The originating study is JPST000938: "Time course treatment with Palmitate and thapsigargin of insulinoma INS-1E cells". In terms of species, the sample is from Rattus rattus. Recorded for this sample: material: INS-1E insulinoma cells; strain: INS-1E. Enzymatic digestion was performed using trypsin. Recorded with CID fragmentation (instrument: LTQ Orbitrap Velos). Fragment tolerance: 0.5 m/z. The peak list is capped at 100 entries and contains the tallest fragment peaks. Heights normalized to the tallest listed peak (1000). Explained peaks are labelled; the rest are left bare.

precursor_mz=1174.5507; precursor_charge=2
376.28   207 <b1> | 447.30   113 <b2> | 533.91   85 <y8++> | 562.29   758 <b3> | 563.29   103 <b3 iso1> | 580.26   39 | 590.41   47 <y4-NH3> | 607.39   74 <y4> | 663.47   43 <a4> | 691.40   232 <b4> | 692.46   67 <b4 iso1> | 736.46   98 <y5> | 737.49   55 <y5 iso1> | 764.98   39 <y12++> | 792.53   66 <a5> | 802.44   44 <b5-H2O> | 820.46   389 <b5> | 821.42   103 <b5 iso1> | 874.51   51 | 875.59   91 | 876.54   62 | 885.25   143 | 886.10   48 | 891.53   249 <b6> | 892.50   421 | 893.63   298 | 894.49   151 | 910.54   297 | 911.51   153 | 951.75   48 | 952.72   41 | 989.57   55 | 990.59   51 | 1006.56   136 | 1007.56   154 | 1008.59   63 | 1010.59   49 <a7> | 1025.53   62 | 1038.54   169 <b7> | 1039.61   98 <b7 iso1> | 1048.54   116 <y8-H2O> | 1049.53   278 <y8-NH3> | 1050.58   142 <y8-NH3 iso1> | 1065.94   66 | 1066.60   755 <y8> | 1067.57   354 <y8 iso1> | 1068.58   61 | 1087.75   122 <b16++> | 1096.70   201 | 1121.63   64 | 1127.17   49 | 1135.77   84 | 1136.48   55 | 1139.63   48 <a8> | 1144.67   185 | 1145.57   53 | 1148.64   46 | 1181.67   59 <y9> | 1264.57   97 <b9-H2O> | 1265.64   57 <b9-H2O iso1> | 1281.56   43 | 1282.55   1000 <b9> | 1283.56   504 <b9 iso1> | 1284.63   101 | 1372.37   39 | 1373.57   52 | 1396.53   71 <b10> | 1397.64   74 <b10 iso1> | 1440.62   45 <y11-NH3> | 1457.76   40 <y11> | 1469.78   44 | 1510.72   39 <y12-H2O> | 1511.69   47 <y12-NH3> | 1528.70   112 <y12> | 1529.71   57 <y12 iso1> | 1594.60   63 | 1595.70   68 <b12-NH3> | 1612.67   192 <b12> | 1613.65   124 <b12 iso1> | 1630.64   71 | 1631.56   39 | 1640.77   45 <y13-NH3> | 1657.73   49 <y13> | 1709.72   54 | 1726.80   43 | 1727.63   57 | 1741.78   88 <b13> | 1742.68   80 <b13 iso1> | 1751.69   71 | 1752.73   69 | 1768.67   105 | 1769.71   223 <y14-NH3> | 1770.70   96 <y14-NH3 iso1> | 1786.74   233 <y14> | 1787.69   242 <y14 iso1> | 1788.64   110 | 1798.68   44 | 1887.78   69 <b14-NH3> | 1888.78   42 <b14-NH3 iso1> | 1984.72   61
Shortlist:
1) [iTRAQ8plex]-AADEEAFEDNSEEYIRR, confident, 99%
Modified residues: an iTRAQ 8-plex tag on the N-terminus
Precursor mass error: -0.1 ppm
Backbone bonds with an ion: 13 of 16
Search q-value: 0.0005
Residues the ladder does not order: S11-E12, Y14-R16